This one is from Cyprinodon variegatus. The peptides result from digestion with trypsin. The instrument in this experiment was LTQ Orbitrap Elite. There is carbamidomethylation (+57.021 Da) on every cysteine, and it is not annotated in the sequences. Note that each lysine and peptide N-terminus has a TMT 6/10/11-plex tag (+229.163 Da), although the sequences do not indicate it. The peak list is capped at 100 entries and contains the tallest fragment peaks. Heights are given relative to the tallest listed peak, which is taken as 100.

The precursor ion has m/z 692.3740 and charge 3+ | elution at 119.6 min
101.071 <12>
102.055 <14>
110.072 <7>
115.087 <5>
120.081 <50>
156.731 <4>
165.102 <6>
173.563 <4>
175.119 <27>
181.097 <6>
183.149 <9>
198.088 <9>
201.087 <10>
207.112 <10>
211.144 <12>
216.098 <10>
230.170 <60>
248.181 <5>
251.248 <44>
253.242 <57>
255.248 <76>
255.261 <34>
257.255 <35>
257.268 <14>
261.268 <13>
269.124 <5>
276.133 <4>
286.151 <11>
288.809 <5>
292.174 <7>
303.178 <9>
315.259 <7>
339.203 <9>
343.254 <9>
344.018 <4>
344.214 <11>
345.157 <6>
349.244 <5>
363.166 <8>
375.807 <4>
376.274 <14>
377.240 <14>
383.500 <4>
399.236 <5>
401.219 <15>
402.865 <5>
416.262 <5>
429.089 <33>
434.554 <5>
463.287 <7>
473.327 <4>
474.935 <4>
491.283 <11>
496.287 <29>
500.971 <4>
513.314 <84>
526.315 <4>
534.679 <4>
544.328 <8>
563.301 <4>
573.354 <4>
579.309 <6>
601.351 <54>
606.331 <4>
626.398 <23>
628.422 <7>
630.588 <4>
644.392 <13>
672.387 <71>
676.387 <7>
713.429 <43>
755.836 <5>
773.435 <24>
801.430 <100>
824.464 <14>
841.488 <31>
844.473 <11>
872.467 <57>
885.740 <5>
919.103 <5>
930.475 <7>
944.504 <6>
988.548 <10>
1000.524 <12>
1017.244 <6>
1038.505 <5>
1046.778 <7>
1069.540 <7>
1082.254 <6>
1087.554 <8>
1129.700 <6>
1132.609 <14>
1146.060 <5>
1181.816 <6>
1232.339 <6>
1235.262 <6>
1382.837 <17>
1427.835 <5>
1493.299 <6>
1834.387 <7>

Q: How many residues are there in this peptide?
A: 19 amino acid residues.

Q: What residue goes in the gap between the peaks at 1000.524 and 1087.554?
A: The spacing comes out at 87.030. That corresponds to serine (S), residue mass 87.032.

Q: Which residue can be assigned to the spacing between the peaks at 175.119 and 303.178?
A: The gap equals 128.059 and corresponds to glutamine (Q), which has a residue mass of 128.059.

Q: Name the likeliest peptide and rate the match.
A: LGGSGAEAAGSFQSIPLQR (confident)

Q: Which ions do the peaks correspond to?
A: 175.119 (y1); 303.178 (y2); 416.262 (y3); 513.314 (y4); 626.398 (y5); 713.429 (y6); 841.488 (y7); 988.548 (y8); 1132.609 (y10); 343.254 (b1); 544.328 (b4); 601.351 (b5); 672.387 (b6); 801.430 (b7); 872.467 (b8); 1000.524 (b10); 1087.554 (b11); 286.151 (y2-NH3); 399.236 (y3-NH3); 496.287 (y4-NH3); 824.464 (y7-NH3); 526.315 (b4-H2O); 1069.540 (b11-H2O); 315.259 (a1); 573.354 (a5); 644.392 (a6); 773.435 (a7); 844.473 (a8); 183.149 (internal IP-CO); 198.088 (internal QS-H2O); 201.087 (internal AE); 211.144 (internal IP); 216.098 (internal QS); 276.133 (internal FQ); 339.203 (internal PLQ); 345.157 (internal SFQ-H2O); 363.166 (internal SFQ); 101.071 (imm. Q); 102.055 (imm. E); 120.081 (imm. F); 230.170 (cleaved tag)